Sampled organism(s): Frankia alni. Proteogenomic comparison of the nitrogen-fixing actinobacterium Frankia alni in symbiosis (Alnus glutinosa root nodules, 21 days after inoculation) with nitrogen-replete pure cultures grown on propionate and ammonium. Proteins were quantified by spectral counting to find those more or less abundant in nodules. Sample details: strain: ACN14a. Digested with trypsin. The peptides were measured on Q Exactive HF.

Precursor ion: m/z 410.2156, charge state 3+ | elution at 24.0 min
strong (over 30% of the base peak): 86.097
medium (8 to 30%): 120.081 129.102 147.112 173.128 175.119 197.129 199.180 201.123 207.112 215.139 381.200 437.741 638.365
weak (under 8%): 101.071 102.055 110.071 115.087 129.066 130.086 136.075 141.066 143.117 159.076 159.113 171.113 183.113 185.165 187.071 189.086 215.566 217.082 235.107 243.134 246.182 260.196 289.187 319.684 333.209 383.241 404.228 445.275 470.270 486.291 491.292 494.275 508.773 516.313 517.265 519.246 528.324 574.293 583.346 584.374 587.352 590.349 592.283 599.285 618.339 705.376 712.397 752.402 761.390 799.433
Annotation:
- immonium L/I, 86.097
- immonium E, 102.055
- immonium H, 110.071
- immonium F, 120.081
- y1-H2O, 129.102
- y1-NH3, 130.086
- y1, 147.112
- int(ES-CO), 189.086
- int(SF-CO), 207.112
- a2, 215.139
- int(ES), 217.082
- int(SF), 235.107
- b2, 243.134
- y2, 246.182
- y6++, 319.684
- y3, 333.209
- y4, 470.270
- y6, 638.365
- y7, 752.402
Candidates:
1. LESFNPAHSVK (near certain, 99%)
Modified residues: none | Monoisotopic mass: 1227.6248 Da | Matched intensity: 58% | Cleavages seen: 7 of 10 | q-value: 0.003 | Protein match: Cysteine synthase (cysK, Q0RKG4) | Organism: Frankia alni | Precursor neutral mass: 1227.625 Da | Stretches of unproven order: L1-E2, S3-F4, P6-A7